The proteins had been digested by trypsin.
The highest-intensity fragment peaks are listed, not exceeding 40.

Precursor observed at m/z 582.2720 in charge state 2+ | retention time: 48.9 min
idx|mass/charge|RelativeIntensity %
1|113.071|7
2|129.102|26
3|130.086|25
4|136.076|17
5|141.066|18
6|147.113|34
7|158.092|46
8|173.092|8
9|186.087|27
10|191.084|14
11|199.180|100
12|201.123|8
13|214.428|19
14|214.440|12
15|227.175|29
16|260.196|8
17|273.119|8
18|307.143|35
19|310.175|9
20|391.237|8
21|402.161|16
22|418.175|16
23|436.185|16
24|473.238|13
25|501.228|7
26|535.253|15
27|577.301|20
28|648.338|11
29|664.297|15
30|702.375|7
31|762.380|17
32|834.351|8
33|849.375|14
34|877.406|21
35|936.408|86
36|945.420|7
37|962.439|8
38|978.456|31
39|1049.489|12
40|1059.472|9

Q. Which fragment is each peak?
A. 129.102 is y1-H2O+ | 130.086 is y1-NH3+ | 147.113 is y1+ | 158.092 is a2+ | 186.087 is b2+ | 260.196 is y2+ | 391.237 is y3+ | 402.161 is b4+ | 577.301 is y5+ | 648.338 is y6+ | 762.380 is y7+ | 877.406 is y8+ | 978.456 is y9+ | 1049.489 is y10+

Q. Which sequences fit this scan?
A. NATDNAGEMIK
Certainty: 0.99

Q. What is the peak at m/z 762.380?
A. m/z 762.380 = y7+; the last 7 residues (NAGEMIK), charge 1+.

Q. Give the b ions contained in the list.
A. b2 and b4.

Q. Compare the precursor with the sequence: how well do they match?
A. The calculated m/z equals 582.2717; accordingly, the error equals +0.5 ppm.

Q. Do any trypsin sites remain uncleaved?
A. The peptide contains none.